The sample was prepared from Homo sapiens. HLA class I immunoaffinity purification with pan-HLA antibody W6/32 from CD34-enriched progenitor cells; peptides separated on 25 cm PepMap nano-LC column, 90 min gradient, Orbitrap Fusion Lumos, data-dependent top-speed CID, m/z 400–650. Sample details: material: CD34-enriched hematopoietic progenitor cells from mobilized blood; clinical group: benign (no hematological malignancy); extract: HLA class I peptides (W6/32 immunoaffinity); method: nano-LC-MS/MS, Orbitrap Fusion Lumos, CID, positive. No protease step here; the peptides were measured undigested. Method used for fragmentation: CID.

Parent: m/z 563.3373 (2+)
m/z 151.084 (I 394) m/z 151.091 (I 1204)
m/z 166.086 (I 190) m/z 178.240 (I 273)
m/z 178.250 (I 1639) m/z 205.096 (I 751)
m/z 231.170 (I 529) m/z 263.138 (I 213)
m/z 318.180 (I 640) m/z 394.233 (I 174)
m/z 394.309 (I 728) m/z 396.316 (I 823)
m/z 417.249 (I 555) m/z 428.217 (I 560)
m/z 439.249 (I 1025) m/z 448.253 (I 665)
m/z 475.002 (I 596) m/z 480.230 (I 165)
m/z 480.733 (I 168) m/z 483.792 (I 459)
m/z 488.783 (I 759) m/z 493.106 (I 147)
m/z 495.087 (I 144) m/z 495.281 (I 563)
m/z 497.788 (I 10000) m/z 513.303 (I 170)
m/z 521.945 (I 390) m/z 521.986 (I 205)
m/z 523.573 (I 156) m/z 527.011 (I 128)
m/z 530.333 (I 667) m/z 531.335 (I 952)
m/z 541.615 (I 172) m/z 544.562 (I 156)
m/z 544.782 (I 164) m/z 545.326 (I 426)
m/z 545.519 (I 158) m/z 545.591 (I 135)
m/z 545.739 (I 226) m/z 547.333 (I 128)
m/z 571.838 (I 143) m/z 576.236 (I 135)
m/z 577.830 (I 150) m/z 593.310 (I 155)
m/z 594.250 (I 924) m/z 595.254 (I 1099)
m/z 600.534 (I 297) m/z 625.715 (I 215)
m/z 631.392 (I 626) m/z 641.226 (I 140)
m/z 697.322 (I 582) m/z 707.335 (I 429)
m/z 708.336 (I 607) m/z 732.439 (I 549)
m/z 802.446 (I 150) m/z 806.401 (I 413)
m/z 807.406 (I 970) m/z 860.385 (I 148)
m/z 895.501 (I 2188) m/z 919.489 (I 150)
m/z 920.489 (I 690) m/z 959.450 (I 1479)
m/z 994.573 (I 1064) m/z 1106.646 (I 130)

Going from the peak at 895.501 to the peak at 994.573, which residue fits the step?
That is a gap of 99.072, so it matches valine (V) (residue mass 99.068).

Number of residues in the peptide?
It has 9 residues.

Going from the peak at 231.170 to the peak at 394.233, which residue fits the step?
Peak-to-peak difference 163.063; matches tyrosine (Y), residue mass 163.063.

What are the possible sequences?
1. RTFLLTYVL: 0.99

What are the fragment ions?
231.170 y2, 263.138 int YV, 394.233 y3, 439.249 b7-H2O^2+, 448.253 b7^2+, 488.783 b8-H2O^2+, 495.281 y4, 497.788 b8^2+, 631.392 b5, 732.439 b6, 895.501 b7, 994.573 b8
Further peaks fit a co-eluting peptide: GTYSGQIVLW/2 at m/z 562.29, with 205.096 y1, 318.180 y2, 417.249 y3, 530.333 y4, 594.250 b6, 707.335 b7, 802.446 y7, 806.401 b8, 919.489 b9